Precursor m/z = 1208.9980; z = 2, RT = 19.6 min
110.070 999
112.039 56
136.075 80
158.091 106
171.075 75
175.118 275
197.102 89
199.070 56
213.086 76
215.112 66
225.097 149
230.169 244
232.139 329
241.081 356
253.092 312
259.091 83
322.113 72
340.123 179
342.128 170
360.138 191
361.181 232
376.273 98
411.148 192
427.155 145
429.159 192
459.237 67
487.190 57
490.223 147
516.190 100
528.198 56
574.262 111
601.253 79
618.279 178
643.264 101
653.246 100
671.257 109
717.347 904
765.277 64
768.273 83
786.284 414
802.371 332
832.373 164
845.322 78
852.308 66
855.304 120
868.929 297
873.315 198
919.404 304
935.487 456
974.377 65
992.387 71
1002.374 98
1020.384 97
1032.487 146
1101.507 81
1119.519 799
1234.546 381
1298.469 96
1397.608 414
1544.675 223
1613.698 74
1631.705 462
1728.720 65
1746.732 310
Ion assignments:
175.118  y1
232.139  y2
361.181  y3
490.223  y4
618.279  y5
717.347  y6
832.373  y7
919.404  y8
1032.487  y9
1119.519  y10
1234.546  y11
1397.608  y12
1544.675  y13
1631.705  y14
1746.732  y15
259.091  b2
360.138  b3
671.257  b6
786.284  b7
873.315  b8
1020.384  b9
1298.469  b11
158.091  y1-NH3
215.112  y2-NH3
601.253  y5-NH3
1101.507  y10-H2O
1613.698  y14-H2O
1728.720  y15-H2O
241.081  b2-H2O
342.128  b3-H2O
429.159  b4-H2O
516.190  b5-H2O
653.246  b6-H2O
768.273  b7-H2O
855.304  b8-H2O
1002.374  b9-H2O
643.264  a6
845.322  a8
992.387  a9
197.102  int SH-CO
225.097  int SH
253.092  int HD
322.113  int SHD-H2O
340.123  int SHD
427.155  int SSHD
487.190  int HDSF
110.070  Imm-H
136.075  Imm-Y
Rank 1: [+42.0106]-SETSSHDSFYDSLSDVQEEGR
Reliability: firm, 99%
PTMs: acetylation on the N-terminus; Chemical formula: C99H145N27O44; Calculated monoisotopic mass: 2415.9939 Da; Bond coverage: 17 of 20; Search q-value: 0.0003

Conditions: They suggest casein labelled with tandem mass tags (TMT) and measured in four runs, possibly as a method or standard test. Cleaved with trypsin. The fragmentation method was HCD.